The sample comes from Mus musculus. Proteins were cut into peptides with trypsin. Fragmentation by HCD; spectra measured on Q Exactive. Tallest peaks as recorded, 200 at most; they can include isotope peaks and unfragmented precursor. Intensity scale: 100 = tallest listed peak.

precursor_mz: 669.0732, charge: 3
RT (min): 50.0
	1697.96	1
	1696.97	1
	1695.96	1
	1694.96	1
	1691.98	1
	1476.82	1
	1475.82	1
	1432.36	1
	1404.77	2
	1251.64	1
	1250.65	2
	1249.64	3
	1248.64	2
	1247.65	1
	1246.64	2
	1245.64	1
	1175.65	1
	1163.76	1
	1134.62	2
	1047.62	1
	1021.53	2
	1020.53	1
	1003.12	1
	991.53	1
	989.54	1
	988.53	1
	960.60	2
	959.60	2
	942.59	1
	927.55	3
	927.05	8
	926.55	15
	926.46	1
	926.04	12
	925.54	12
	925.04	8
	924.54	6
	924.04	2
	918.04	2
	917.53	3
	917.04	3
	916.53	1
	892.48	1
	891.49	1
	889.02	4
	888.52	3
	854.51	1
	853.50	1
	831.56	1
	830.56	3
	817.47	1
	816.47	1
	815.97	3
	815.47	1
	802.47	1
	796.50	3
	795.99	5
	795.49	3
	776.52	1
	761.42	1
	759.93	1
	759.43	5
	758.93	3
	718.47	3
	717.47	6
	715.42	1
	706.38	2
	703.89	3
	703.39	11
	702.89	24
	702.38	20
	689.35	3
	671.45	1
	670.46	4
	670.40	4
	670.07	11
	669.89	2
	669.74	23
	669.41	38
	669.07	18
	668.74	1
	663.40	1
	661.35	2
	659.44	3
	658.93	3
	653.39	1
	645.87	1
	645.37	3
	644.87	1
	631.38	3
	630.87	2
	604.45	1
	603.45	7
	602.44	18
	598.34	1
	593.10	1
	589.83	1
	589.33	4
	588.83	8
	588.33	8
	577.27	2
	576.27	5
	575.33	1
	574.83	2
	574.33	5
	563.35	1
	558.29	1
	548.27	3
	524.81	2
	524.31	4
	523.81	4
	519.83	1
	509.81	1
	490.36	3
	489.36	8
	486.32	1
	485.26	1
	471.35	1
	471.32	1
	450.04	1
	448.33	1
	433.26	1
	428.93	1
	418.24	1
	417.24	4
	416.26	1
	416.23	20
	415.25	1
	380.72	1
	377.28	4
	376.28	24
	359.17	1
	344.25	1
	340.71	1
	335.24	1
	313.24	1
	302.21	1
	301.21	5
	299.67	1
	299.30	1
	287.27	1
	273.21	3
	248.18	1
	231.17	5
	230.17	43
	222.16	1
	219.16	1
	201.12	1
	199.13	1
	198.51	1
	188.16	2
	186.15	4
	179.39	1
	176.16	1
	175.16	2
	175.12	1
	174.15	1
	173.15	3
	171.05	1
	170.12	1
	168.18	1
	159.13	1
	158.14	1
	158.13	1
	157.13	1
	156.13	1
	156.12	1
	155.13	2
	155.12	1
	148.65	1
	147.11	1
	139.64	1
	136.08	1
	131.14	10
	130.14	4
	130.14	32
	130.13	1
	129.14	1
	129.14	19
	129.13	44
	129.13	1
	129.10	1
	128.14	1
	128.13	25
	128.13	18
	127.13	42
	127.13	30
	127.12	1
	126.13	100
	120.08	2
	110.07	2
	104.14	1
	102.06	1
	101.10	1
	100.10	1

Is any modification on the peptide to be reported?
Affirmative: a TMT 6/10/11-plex tag on the N-terminus, carbamidomethylation on C3, a TMT 6/10/11-plex tag on K5 and a TMT 6/10/11-plex tag on K11.

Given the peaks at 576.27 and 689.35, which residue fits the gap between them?
The gap comes to 113.08. The residue that fits is leucine or isoleucine (L/I), residue mass 113.08.

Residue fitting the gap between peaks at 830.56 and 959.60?
The gap is 129.04, which matches glutamate (E), residue mass 129.04.

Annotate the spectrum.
[(102.06, "imm. E"), (126.13, "tag reporter"), (127.12, "tag reporter"), (127.13, "tag reporter"), (127.13, "tag reporter"), (128.13, "tag reporter"), (128.13, "tag reporter"), (128.14, "tag reporter"), (129.13, "tag reporter"), (129.13, "tag reporter"), (129.14, "tag reporter"), (129.14, "tag reporter"), (130.13, "tag reporter"), (130.14, "tag reporter"), (130.14, "tag reporter"), (131.14, "tag reporter"), (230.17, "whole tag"), (231.17, "whole tag M+1"), (273.21, "a1"), (301.21, "b1"), (302.21, "b1 M+1"), (376.28, "y1"), (377.28, "y1 M+1"), (416.23, "b2"), (417.24, "b2 M+1"), (418.24, "b2 M+2"), (471.35, "y2-H2O"), (489.36, "y2"), (490.36, "y2 M+1"), (523.81, "b5^2"), (524.31, "b5^2 M+1"), (524.81, "b5^2 M+2"), (548.27, "a3"), (576.27, "b3"), (577.27, "b3 M+1"), (588.33, "b6^2"), (588.83, "b6^2 M+1"), (589.33, "b6^2 M+2"), (589.83, "b6^2 M+3"), (602.44, "y3"), (603.45, "y3 M+1"), (604.45, "y3 M+2"), (631.38, "int. C(cam)IK(tmt)"), (644.87, "b7^2"), (658.93, "y7^2"), (659.44, "y7^2 M+1"), (661.35, "a4"), (663.40, "prec-NH3^3"), (669.07, "prec^3"), (669.41, "prec^3 M+1"), (669.74, "prec^3 M+2"), (670.07, "prec^3 M+3"), (689.35, "b4"), (702.38, "b8^2"), (702.89, "b8^2 M+1"), (703.39, "b8^2 M+2"), (703.89, "b8^2 M+3"), (715.42, "int. K(tmt)EID"), (717.47, "y4"), (718.47, "y4 M+1"), (758.93, "b9^2"), (759.43, "b9^2 M+1"), (759.93, "b9^2 M+2"), (795.49, "y9^2"), (795.99, "y9^2 M+1"), (796.50, "y9^2 M+2"), (815.47, "b10^2"), (830.56, "y5"), (831.56, "y5 M+1"), (959.60, "y6"), (960.60, "y6 M+1"), (1175.65, "b6")]

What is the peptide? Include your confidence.
(tmt)-ADC(cam)IK(tmt)EIDLLK(tmt)
ID confidence: high, 99%

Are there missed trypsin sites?
Cleavage was missed after K5, for a total of 1.

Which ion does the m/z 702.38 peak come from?
Peak at m/z 702.38, assigned b8^2: the first 8 residues (ADCIKEID), charge 2+.

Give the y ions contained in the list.
y1, y2, y3, y4, y5, y6, y7 and y9.

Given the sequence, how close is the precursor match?
From the calculated m/z, 669.0705, an error of +4.0 ppm follows.